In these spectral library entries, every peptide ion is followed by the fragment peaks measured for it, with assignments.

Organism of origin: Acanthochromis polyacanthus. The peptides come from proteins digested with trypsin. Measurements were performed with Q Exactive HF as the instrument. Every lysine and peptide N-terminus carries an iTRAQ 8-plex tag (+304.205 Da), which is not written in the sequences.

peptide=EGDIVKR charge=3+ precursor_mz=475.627
101.071   3, 101.088   9, 102.056   3 <immonium E>, 105.095   4
110.071   85, 112.088   14 <immonium R-NH3>, 126.055   3, 129.102   4
130.068   6, 139.086   25, 141.092   4, 141.103   18
143.100   38, 145.099   4, 145.110   30, 147.107   24
149.116   19, 153.110   3, 157.097   21, 158.080   4
158.093   12 <y_1-NH3>, 159.105   11, 160.088   24, 161.110   36
162.095   5, 163.098   33, 163.111   4, 165.118   20
166.102   10, 175.119   86 <y_1>, 185.166   5, 188.152   4
201.183   100, 203.184   16, 205.190   38, 213.248   5
219.193   48, 221.196   4, 223.200   20, 305.210   26 <cleaved tag>
323.218   5, 388.288   4, 410.291   14 <y_4^2+>, 420.237   3
434.252   24 <b_1>, 451.316   18, 491.273   5 <b_2>, 515.367   5
519.310   9, 547.390   3, 560.832   4, 579.370   4
590.395   11 <y_2-NH3>, 601.385   3, 605.295   3, 606.300   65 <b_3>
675.468   3, 687.426   3, 707.366   3, 719.387   12 <b_4>
818.463   4 <b_5>, 976.560   3, 1120.656   13
Certainty: near certain

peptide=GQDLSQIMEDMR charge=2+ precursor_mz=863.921
101.072   3 <immonium Q>, 104.053   4 <immonium M>, 112.087   4 <immonium R-NH3>, 139.087   12
141.091   4, 141.103   10, 143.100   18, 145.110   19
147.108   14, 149.117   11, 157.097   4, 158.092   7 <y_1-NH3>
160.088   3, 161.111   11, 162.095   3, 163.098   4
165.117   5, 166.102   3, 175.119   32 <y_1>, 201.183   49
203.184   8, 205.190   18, 219.194   27, 221.195   5
223.201   10, 289.132   6 <y_2-NH3>, 305.210   13 <cleaved tag>, 306.159   100 <y_2>
308.157   3, 323.220   5, 362.232   14 <b_1>, 374.230   4
376.246   7, 392.244   5, 404.278   3, 418.294   12
421.186   7 <y_3>, 451.316   9, 462.296   4 <a_2>, 489.328   3
490.287   8 <b_2>, 508.341   5, 605.317   27 <b_3>, 681.266   5 <y_5>
718.402   6 <b_4>, 794.349   4 <y_6>, 805.436   5 <b_5>, 855.423   3
915.486   3 <b_6-H2O>, 922.440   4, 933.494   10 <b_6>, 1009.440   6 <y_8>
1046.577   6 <b_7>, 1059.563   3, 1122.529   13 <y_9>, 1237.559   5 <y_10>
1308.664   8, 1404.677   3 <b_10-NH3>, 1405.656   3, 1421.703   13 <b_10>
1422.657   32, 1508.676   5, 1579.734   3, 1582.784   4
Certainty: near certain

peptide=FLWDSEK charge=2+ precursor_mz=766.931
101.088   2, 110.072   7, 129.102   2, 136.076   6
139.087   16, 141.091   11, 141.104   20, 143.100   36
145.110   28, 147.108   32, 149.117   14, 157.097   7
159.092   5 <immonium W>, 159.105   7, 160.088   6, 161.111   18
162.095   6, 163.112   3, 165.118   8, 166.102   5
175.119   5, 188.110   7, 188.151   2, 200.182   2
201.184   100, 203.184   24, 205.191   25, 213.030   2
219.194   61, 221.195   16, 223.201   14, 257.094   2
259.093   2, 305.211   23 <cleaved tag>, 319.187   2, 388.286   2
418.297   13, 424.286   13 <a_1>, 436.250   4, 451.319   40 <y_1>
452.278   60 <b_1>, 537.369   8 <a_2>, 564.369   2, 565.363   22 <b_2>
580.359   2 <y_2>, 636.368   2, 667.393   23 <y_3>, 723.446   6 <a_3>
749.426   2, 751.441   5 <b_3>, 777.379   2, 782.426   10 <y_4>
866.471   16 <b_4>, 953.499   2 <b_5>, 968.502   13 <y_5>, 1081.590   11 <y_6>
1082.571   12, 1210.651   2, 1211.633   2, 1227.663   4
1228.659   32, 1314.678   8, 1370.736   2, 1389.745   2
Certainty: near certain

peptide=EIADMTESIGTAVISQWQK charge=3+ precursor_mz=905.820
101.071   7 <immonium Q>, 102.055   16 <immonium E>, 104.053   15 <immonium M>, 139.086   16
141.065   7 <GT-H2O internal>, 141.092   5, 141.102   15, 143.099   27
145.109   23, 147.108   22, 149.116   17, 159.076   11 <GT internal>
159.091   10 <immonium W>, 161.110   14, 173.092   6 <TA internal>, 173.128   12 <SI-CO internal>
175.119   12, 181.060   6, 185.164   5 <VI-CO internal>, 199.072   11
201.123   17 <SI internal>, 201.183   85, 203.183   13, 205.190   29
212.103   17, 212.830   5, 213.160   5 <VI internal>, 216.097   19 <SQ internal>
219.194   57, 221.194   13, 223.200   19, 254.150   16 <IGT-H2O internal>
272.161   6 <IGT internal>, 300.117   16, 305.211   28 <cleaved tag>, 329.182   12 <ISQ internal>
341.183   5, 344.161   5, 434.253   38 <b_1>, 451.315   100 <y_1>
547.338   27 <b_2>, 548.351   6, 561.361   14 <y_2-H2O>, 562.347   29 <y_2-NH3>
579.374   30 <y_2>, 618.372   24 <b_3>, 676.338   5, 733.399   46 <b_4>
765.452   49 <y_3>, 766.441   21, 864.444   41 <b_5>, 876.492   5 <y_4-NH3>
893.507   18 <y_4>, 947.480   18 <b_6-H2O>, 965.483   20 <b_6>, 980.546   55 <y_5>
1093.631   34 <y_6>, 1094.533   37 <b_7>, 1163.555   54 <b_8-H2O>, 1181.562   40 <b_8>
1192.701   12 <y_7>, 1263.721   5 <y_8>, 1276.623   12 <b_9-H2O>, 1351.670   11 <b_10>
Certainty: near certain

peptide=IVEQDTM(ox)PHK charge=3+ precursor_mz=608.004
101.072   17 <immonium Q>, 101.088   6, 102.055   7 <immonium E>, 110.072   90 <immonium H>
129.065   4, 130.068   6, 139.087   33, 141.093   18
141.103   23, 143.100   50, 145.100   9, 145.110   38
147.108   36, 149.117   27, 157.097   14, 158.081   8
159.103   18, 160.088   70, 161.111   43, 162.095   28
163.098   66, 163.111   10, 165.118   26, 166.062   7
166.102   27, 175.119   22, 185.165   4, 199.073   4
201.183   100, 203.120   6, 203.184   21, 205.191   30
207.124   8, 219.194   70, 221.195   17, 223.201   29
235.119   16, 255.087   4, 305.209   38 <cleaved tag>, 322.237   23
323.224   6, 368.224   17, 390.298   7 <a_1>, 404.279   8
418.296   51 <b_1>, 420.242   7, 451.315   87 <y_1>, 452.248   12
486.340   4, 517.362   23 <b_2>, 538.349   7, 548.365   8
588.370   15 <y_2>, 646.402   8 <b_3>, 668.353   8, 685.433   36 <y_3>
768.459   5 <y_4-CH4SO>, 774.460   6 <b_4>, 889.491   19 <b_5>
Certainty: near certain

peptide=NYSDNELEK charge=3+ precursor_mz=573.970
102.055   46 <immonium E>, 129.103   5, 130.087   4, 136.076   50 <immonium Y>
139.087   23, 141.092   5, 141.103   14, 143.100   37
145.110   39, 147.108   28, 149.117   20, 157.097   4
160.087   6, 161.111   6, 163.098   6, 165.118   6
185.056   5 <SD-H2O internal>, 201.183   100, 203.066   6 <SD internal>, 203.184   16
205.191   38, 214.283   4, 215.139   12 <EL-CO internal>, 219.194   74
221.195   6, 223.201   26, 226.082   16 <NE-H2O internal>, 230.076   5 <DN internal>
233.132   6, 243.134   5 <EL internal>, 244.093   15 <NE internal>, 258.146   13
298.158   5, 305.211   32 <cleaved tag>, 340.153   3, 342.095   4
344.165   11, 362.176   4, 404.278   12, 418.249   6
419.253   82 <b_1>, 450.315   3, 451.316   96 <y_1>, 461.301   5
489.262   17, 554.320   23 <a_2>, 562.348   34 <y_2-H2O>, 563.343   4
580.357   80 <y_2>, 582.314   41 <b_2>, 588.399   5, 669.348   15 <b_3>
693.439   20 <y_3>, 715.394   19, 784.374   37 <b_4>, 825.482   6
843.485   27, 844.502   5, 898.421   31 <b_5>, 999.450   4
1003.599   12, 1010.436   10 <b_6-NH3>, 1027.462   44 <b_6>, 1109.754   5
Certainty: near certain